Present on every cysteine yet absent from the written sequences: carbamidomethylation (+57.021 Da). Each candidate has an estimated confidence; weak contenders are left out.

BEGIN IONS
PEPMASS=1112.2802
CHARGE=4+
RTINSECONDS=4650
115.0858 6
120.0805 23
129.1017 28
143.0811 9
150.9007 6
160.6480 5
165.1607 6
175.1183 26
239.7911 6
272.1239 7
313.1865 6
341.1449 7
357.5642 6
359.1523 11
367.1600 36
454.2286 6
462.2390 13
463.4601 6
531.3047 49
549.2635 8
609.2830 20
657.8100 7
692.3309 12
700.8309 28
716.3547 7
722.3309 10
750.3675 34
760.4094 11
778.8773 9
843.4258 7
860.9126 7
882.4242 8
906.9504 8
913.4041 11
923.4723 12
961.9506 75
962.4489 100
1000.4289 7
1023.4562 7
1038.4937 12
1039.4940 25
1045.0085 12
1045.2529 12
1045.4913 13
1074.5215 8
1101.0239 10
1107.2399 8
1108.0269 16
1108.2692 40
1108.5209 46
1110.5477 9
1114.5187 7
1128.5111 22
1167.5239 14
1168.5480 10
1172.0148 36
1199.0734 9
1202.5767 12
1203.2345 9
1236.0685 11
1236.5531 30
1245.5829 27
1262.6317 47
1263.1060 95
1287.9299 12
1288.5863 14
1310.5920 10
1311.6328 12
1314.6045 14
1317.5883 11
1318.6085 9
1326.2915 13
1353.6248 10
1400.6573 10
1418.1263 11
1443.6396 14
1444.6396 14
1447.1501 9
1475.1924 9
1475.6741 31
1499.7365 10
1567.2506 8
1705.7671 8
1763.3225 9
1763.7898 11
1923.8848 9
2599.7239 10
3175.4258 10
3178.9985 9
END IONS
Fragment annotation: 175.1183 [y1], 531.3047 [y4], 760.4094 [y6], 923.4723 [y7], 462.2390 [y7^2], 1038.4937 [y8], 1167.5239 [y9], 1314.6045 [y10], 657.8100 [y10^2], 1443.6396 [y11], 722.3309 [y11^2], 778.8773 [y12^2], 609.2830 [y15^3], 961.9506 [y16^2], 1128.5111 [y19^2], 1172.0148 [y20^2], 1236.0685 [y21^2], 1317.5883 [y22^2], 143.0811 [b2], 272.1239 [b3], 359.1523 [b4], 843.4258 [b8], 1400.6573 [b13], 700.8309 [b13^2], 1499.7365 [b14], 750.3675 [b14^2], 906.9504 [b17^2], 1262.6317 [b23^2], 341.1449 [b4-18], 454.2286 [b5-18], 692.3309 [b13-17^2], 115.0858 [a2], 1108.0269 [parent-17^4], 367.1600 [int PPGD], 120.0805 [imm. F], 962.4489 [y16^2 iso1], 1108.2692 [parent-17^4 iso1], 1108.5209 [parent-17^4 iso2], 1444.6396 [y11 iso1]
Proposed peptide: AAESIDQKNDSQLVIEAYKSGFEPPGDIEFEDYTQPMKR (firm, 99%)
Mods: none | Theoretical neutral mass: 4445.1009 Da | Precursor mass error: -2.1 ppm | Explained intensity: 57% | Protein match: Formin-binding protein 1 (FNBP1, Q96RU3) | Species: Homo sapiens

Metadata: The biological material was derived from Homo sapiens. The sample: extract: whole proteome; method: triplex SILAC (light/medium/heavy), basic reversed-phase fractionation, Q Exactive; silac mix: light lenalidomide 1 uM, medium lenalidomide 10 uM, heavy DMSO; fraction: 06. Digestion: trypsin. For these spectra the fragmentation method was HCD.